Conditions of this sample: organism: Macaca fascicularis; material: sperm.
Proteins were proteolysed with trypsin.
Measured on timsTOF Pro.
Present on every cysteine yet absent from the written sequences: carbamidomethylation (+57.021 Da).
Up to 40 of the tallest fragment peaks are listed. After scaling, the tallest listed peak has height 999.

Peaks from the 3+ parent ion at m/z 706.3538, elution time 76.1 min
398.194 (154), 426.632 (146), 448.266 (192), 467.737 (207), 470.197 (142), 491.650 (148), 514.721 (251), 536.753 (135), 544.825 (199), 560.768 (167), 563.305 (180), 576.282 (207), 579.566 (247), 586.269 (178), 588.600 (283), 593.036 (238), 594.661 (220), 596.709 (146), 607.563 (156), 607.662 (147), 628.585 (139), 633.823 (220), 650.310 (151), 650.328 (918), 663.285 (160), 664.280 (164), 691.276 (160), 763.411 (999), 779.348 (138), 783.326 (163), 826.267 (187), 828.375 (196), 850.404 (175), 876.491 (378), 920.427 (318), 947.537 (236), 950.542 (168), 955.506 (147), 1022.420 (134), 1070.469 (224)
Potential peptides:
* YSSVYVEAEAAALLSDTSLK (confidence 0.90)
Theoretical neutral mass: 2116.0576 Da; Precursor mass error: -8.5 ppm; Intensity explained: 34%
Fragment annotation: y4 448.266; y5 563.305; y6 650.328; y7 763.411; b7 828.375; y8 876.491; y9 947.537